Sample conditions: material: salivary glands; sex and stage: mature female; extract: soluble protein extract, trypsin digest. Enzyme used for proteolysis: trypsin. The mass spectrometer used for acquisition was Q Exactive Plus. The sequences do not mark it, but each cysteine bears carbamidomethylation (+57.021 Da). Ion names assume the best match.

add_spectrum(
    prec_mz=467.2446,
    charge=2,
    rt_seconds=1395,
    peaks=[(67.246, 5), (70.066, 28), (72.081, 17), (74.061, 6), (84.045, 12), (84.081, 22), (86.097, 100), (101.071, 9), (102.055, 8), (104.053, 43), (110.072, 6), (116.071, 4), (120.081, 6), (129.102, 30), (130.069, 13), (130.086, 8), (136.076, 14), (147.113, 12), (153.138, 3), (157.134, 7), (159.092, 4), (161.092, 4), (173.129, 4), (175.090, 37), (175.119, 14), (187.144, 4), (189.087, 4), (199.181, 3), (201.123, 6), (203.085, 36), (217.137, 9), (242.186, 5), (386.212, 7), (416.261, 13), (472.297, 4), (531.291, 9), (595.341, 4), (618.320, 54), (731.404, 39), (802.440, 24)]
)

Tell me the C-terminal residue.
Arginine, R.

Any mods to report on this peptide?
No reportable modification.

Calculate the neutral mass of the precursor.
Using (m/z − 1.00728) × 2, the mass is 932.475 Da.

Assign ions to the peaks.
175.119 → y1 +R
416.261 → y3 +QL
531.291 → y4 +D
618.320 → y5 +S
731.404 → y6 +I
802.440 → y7 +A
203.085 → b2 +MA
175.090 → a2
173.129 → int. IS-CO
201.123 → int. IS
84.045 → imm. Q-NH3
86.097 → imm. L/I
101.071 → imm. Q
104.053 → imm. M

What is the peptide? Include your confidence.
MAISDQLR
Probability: 0.99

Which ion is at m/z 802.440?
Ion: y7. m/z: 802.440. Corresponds to the last 7 residues (AISDQLR), charge 1+.